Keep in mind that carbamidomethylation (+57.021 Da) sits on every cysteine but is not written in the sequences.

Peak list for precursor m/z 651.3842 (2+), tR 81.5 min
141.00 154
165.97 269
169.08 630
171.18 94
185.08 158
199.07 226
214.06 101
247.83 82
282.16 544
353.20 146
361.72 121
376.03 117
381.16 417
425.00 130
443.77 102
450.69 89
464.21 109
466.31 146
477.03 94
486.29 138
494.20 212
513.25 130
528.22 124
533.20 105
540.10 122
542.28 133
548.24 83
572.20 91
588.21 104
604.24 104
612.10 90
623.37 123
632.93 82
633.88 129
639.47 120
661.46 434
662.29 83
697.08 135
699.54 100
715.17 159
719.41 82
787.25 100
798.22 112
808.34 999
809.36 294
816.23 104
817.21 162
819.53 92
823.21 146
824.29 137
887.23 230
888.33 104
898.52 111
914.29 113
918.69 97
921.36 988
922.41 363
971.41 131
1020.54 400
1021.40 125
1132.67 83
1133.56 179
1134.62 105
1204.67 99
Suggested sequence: PAIVLFGATSIGR
Probability correct: 99%
Formula: C60H100N16O16
Intensity explained: 57%
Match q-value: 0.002
Protein: Electron transfer flavoprotein FAD-binding domain protein (etfA, D6GPW9)
Position in protein: 85-97
Precursor neutral mass: 1300.754 Da
Matched peaks: 141.00 a2, 169.08 b2, 214.06 y2-18, 282.16 b3, 353.20 a4, 381.16 b4, 466.31 a5, 494.20 b5, 533.20 y5, 604.24 y6, 623.37 b6-18, 661.46 y7, 662.29 y7 M+1, 808.34 y8, 809.36 y8 M+1, 921.36 y9, 922.41 y9 M+1, 1020.54 y10, 1021.40 y10 M+1, 1133.56 y11, 1134.62 y11 M+1, 1204.67 y12

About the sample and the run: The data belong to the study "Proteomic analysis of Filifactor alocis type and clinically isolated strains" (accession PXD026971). Taxonomy: Filifactor alocis. Experimental condition: material: cells; medium: fastidious anaerobe agar; time: 3 days; extract: tryptic digest (PreOmics iST). Protein digestion was performed with trypsin. Precursors were fragmented using HCD; instrument: Orbitrap Fusion. Expect fragment mass errors of up to 0.5 m/z.